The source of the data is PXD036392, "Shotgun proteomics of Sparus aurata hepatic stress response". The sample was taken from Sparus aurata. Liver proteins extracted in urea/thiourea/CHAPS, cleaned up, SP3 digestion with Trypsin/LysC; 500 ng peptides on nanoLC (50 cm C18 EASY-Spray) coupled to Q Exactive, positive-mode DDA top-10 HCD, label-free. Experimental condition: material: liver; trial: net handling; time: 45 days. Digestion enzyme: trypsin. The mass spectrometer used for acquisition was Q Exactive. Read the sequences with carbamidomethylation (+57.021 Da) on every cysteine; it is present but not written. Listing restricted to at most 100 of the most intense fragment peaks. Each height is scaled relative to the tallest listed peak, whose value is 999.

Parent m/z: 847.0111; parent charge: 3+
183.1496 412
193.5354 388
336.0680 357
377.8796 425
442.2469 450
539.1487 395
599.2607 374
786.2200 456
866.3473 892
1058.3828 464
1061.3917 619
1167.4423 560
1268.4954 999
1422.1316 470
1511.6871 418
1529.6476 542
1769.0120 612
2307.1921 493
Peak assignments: b5 (599.26) | y6 (866.35) | b9 (1061.39) | y9 (1167.44) | y10 (1268.50)
ID: CLSTHACACPLTDADCIECER (highly likely)
PTMs: only the fixed ones
Calculated mass: 2538.0066 Da
Error: +1.9 ppm
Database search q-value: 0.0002
Organism: Sparus aurata
Neutral mass: 2538.011 Da
Order taken from the database: C1-H5, A6-C9, P10-L11, D13-D15, C16-R21